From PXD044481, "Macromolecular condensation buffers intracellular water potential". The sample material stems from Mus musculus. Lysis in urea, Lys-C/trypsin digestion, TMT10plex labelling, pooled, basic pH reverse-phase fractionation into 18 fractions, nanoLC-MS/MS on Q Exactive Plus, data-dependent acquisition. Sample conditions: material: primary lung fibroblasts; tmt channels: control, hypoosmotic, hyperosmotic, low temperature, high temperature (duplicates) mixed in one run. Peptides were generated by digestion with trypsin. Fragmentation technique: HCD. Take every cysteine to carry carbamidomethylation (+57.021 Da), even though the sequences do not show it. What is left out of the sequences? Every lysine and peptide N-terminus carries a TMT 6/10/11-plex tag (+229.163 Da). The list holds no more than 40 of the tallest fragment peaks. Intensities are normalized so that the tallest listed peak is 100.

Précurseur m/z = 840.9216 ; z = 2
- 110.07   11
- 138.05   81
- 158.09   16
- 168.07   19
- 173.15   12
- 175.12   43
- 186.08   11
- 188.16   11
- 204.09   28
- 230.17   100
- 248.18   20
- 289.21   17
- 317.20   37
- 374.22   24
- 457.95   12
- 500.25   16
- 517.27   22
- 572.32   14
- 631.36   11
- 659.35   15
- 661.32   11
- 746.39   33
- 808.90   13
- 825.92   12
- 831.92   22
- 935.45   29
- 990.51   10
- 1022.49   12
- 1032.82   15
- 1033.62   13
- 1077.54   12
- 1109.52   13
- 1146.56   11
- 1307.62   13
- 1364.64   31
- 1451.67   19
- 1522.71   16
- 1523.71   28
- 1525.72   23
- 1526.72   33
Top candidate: SGPTSSPFSSPASSR
Confidence: 99%
Modifications: only the fixed ones
Formula: C68[13C]4H114N19[15N]O26
Calculated mass: 1679.8318 Da
Explained intensity: 57%
Bonds covered: 9 of 14
Observed mass: 1679.829 Da
Identified fragments: {"y1-NH3": 158.09, "y1": 175.12, "intact tag": 230.17, "a1": 289.21, "b1": 317.20, "b2": 374.22, "y5-NH3": 500.25, "y5": 517.27, "b4": 572.32, "a5": 631.36, "b5": 659.35, "b6": 746.39, "p-H2O^2": 831.92, "y9": 935.45, "b8": 990.51, "y10": 1022.49, "b9": 1077.54, "y11": 1109.52, "b10-H2O": 1146.56, "y13": 1307.62, "y14": 1364.64}